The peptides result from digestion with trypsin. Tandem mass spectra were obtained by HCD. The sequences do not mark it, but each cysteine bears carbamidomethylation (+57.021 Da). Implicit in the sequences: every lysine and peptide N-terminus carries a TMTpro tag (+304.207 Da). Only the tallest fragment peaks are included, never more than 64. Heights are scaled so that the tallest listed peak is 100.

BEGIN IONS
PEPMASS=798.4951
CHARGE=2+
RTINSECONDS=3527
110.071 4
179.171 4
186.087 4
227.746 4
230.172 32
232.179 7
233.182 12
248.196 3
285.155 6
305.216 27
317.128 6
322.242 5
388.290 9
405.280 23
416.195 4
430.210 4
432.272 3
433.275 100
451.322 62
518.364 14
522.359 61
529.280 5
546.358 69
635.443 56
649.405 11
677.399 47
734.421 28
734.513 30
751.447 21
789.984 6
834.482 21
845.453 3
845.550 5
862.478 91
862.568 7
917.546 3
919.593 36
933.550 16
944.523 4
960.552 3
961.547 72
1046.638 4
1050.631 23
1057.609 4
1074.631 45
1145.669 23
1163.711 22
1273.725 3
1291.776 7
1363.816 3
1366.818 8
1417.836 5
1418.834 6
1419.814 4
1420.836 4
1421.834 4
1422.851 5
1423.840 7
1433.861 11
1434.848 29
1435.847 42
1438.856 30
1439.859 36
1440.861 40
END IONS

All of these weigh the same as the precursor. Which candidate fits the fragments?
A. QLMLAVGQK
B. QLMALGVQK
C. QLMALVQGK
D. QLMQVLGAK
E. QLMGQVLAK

The peptide is QLMGQVLAK (E).

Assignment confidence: 0.99
Peak annotations: int(GQ) = 186.09, int(GQV) = 285.16, tag ion = 305.22, int(MGQ) = 317.13, a(1)+ = 405.28, int(MGQV) = 416.20, int(LMGQ) = 430.21, b(1)+ = 433.28, y(1)+ = 451.32, a(2)+ = 518.36, y(2)+ = 522.36, b(2)+ = 546.36, y(3)+ = 635.44, a(3)+ = 649.41, b(3)+ = 677.40, b(4)+ = 734.42, y(4)+ = 734.51, prec-NH3++ = 789.98, a(5)+ = 834.48, b(5)-NH3+ = 845.45, y(5)-NH3+ = 845.55, b(5)+ = 862.48, y(5)+ = 862.57, y(6)+ = 919.59, a(6)+ = 933.55, b(6)-NH3+ = 944.52, b(6)+ = 961.55, a(7)+ = 1046.64, y(7)+ = 1050.63, b(7)-NH3+ = 1057.61, b(7)+ = 1074.63, b(8)+ = 1145.67, y(8)+ = 1163.71